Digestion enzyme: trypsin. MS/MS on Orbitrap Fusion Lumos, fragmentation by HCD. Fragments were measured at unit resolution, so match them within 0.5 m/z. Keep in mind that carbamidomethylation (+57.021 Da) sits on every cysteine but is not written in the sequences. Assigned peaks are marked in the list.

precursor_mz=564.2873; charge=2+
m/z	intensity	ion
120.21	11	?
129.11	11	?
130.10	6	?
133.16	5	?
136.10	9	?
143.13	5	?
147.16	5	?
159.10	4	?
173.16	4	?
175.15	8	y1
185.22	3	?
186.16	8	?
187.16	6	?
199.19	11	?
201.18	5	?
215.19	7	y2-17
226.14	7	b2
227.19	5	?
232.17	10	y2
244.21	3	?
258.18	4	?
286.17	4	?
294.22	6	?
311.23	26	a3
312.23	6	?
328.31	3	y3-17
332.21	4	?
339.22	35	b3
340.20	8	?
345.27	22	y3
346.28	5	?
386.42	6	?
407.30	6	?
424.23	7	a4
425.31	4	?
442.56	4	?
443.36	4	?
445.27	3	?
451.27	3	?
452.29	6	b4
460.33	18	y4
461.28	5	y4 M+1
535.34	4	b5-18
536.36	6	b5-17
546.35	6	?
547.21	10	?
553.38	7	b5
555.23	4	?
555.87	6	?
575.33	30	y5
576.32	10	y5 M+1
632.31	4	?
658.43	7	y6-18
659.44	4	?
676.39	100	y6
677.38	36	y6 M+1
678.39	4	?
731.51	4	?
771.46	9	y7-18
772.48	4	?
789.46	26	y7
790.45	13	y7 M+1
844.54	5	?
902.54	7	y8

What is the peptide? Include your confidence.
(pyro)-QNLLTDDLGR
Estimated probability: 99%
Also possible: none found

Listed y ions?
y1, y2, y3, y4, y5, y6, y7 and y8.

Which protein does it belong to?
Spectrin beta chain (A0A913X4F3), residues 1870 to 1879 (not unique: other genes encoding it, 1).

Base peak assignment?
Ion y6 is the peak at m/z 676.39: the last 6 residues (TDDLGR), charge 1+.